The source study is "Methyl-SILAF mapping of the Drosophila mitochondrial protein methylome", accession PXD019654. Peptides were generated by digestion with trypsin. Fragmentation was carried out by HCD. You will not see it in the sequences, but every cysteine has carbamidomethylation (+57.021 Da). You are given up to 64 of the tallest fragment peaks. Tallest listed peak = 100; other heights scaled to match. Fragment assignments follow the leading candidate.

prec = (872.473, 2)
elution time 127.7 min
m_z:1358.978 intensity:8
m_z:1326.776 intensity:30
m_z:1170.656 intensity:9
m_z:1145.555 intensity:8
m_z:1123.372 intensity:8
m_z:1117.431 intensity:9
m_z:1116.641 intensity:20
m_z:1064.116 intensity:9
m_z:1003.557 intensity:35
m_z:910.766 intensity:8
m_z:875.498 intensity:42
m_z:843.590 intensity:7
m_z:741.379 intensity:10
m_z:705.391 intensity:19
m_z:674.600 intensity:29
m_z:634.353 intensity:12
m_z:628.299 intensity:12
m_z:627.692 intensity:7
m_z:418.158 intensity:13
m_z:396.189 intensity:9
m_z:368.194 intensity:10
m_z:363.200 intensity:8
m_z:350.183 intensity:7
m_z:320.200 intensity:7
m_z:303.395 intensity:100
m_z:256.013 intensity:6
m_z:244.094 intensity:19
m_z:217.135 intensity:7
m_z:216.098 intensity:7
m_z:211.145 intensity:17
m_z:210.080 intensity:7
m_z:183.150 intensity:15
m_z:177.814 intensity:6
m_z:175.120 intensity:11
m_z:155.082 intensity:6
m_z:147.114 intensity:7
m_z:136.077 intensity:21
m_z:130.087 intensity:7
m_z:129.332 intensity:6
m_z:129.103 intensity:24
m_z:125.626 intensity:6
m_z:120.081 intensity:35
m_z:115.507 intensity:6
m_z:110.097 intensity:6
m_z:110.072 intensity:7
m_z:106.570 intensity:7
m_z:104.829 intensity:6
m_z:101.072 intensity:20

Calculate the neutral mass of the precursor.
1742.931 Da; that is (m/z − 1.00728) times 2.

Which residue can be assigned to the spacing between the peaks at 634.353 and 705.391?
The spacing of 71.038 matches alanine (A), whose residue mass is 71.037.

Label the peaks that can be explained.
y(9): 875.498
y(10): 1003.557
y(13): 1326.776
immonium Q: 101.072
y(11): 1116.641
y(7): 705.391
b(4): 418.158
y(6): 634.353
b(6): 628.299
y(1): 175.120
b(7): 741.379
y(3): 363.200

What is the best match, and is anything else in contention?
SSQDPLLQGLAGTLSTR 99%

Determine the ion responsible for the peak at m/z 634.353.
The m/z 634.353 peak is y(6), meaning the last 6 residues (GTLSTR), charge 1+.

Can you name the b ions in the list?
b4, b6 and b7.

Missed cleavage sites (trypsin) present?
There are none.